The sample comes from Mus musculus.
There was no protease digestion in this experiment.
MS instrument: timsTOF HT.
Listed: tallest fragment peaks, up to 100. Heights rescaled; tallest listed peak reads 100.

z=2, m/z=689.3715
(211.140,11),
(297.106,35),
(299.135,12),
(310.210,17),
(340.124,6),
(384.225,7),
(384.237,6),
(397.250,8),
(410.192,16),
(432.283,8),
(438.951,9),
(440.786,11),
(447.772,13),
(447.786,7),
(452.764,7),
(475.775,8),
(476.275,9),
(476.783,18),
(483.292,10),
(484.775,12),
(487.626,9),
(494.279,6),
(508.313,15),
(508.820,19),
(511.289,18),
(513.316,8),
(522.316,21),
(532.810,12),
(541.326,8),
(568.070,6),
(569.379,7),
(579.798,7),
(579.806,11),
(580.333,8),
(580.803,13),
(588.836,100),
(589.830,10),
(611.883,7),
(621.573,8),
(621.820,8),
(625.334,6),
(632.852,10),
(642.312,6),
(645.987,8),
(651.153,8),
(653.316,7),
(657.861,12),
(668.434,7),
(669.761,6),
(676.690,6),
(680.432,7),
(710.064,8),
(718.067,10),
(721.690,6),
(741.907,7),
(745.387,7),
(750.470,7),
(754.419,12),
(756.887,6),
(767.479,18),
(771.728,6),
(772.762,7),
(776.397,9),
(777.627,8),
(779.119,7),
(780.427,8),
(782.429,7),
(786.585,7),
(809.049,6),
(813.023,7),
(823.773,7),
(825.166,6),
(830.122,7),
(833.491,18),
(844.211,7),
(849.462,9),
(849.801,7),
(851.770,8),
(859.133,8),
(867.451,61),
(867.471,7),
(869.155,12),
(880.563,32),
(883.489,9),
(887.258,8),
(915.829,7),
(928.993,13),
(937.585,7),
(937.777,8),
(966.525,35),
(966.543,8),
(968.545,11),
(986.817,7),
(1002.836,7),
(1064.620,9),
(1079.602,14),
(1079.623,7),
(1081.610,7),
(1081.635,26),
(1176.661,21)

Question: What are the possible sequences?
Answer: NSPLVSRLTLYD, 0.99

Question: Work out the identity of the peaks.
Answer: 297.106 is y2; 410.192 is y3; 780.427 is y6; 867.451 is y7; 966.525 is y8; 1079.602 is y9; 1176.661 is y10; 588.836 is y10 2+; 299.135 is b3; 511.289 is b5; 754.419 is b7; 968.545 is b9; 484.775 is b9 2+; 1081.635 is b10; 541.326 is b10 2+; 849.462 is y7-H2O; 475.775 is b9-H2O 2+; 476.275 is b9-NH3 2+; 1064.620 is b10-NH3; 532.810 is b10-NH3 2+; 483.292 is a5; 310.210 is int(PLV)

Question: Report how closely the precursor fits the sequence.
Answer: The theoretical value, m/z 689.3723, yields a relative error of -1.1 ppm.

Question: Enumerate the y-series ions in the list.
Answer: y2, y3, y6, y7, y8, y9 and y10.

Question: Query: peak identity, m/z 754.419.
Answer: The peak at m/z 754.419 is assigned to b7, which represents the first 7 residues (NSPLVSR), charge 1+.